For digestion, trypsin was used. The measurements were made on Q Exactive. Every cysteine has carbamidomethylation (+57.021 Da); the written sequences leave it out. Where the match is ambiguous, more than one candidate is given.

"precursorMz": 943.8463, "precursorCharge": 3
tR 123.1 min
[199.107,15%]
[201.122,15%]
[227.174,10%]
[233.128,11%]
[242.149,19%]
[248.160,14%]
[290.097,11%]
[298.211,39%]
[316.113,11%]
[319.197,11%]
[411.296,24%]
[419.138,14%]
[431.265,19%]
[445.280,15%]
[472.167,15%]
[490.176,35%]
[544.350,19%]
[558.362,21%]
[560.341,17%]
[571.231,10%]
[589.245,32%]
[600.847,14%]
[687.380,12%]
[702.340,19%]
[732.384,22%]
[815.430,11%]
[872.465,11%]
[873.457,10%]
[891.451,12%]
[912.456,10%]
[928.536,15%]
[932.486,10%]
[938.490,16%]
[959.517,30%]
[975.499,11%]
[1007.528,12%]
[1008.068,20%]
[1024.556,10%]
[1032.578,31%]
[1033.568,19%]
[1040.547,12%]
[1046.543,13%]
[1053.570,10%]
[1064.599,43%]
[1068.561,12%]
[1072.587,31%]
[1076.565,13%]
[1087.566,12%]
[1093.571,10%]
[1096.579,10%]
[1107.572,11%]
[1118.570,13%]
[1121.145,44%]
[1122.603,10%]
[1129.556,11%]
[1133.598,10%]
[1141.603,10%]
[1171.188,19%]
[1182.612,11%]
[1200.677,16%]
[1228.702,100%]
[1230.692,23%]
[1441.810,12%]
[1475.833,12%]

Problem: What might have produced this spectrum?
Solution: SSDEAVILCKTAIGALKLNIGDLQATK 0.90

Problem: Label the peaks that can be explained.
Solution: 248.160 (y2); 319.197 (y3); 560.341 (y5); 732.384 (y7); 959.517 (y9); 1072.587 (y10); 1200.677 (y11); 600.847 (y11(2+)); 1441.810 (y14); 1008.068 (y19(2+)); 1064.599 (y20(2+)); 1121.145 (y21(2+)); 290.097 (b3); 419.138 (b4); 490.176 (b5); 589.245 (b6); 702.340 (b7); 472.167 (b5-H2O); 571.231 (b6-H2O); 242.149 (internal-AIG); 316.113 (internal-DEA)

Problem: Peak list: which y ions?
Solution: y2, y3, y5, y7, y9, y10, y11, y14, y19, y20 and y21.

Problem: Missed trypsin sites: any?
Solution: 2 in total, after K10 and K17.

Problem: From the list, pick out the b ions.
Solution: b3, b4, b5, b6 and b7.